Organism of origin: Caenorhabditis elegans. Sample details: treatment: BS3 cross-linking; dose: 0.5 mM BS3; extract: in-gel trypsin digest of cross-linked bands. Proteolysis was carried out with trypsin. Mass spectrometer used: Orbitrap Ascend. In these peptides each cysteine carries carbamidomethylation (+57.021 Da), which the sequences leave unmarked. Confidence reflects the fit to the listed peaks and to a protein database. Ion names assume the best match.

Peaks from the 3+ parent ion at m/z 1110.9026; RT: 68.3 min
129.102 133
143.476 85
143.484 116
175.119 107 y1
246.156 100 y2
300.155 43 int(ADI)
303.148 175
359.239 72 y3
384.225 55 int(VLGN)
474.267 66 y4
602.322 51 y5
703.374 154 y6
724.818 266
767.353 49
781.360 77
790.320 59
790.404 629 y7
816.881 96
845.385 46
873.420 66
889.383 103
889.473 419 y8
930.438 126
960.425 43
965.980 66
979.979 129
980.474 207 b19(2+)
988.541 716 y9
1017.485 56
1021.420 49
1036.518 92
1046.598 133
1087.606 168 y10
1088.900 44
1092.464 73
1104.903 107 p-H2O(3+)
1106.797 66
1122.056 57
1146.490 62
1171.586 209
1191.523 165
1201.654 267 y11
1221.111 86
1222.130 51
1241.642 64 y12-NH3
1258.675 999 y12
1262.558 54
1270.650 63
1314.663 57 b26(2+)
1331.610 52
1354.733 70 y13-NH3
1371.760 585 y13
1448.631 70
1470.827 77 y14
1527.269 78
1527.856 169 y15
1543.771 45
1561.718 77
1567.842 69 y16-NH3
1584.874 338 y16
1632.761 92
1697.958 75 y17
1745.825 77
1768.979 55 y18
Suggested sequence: M[+15.9949]K[+27.9949]PGCEQFAVAADIALGGVLGNVVVSTQDIAR (85%)
Formula: C143H236N40O47S2; Monoisotopic mass: 3329.6748 Da; Share of listed intensity explained: 63%; Bond coverage: 18 of 31; Protein match: Mitotic chromosome and X-chromosome-associated protein mix-1 (mix-1, Q09591); Residues: 537-568; Precursor neutral mass: 3329.686 Da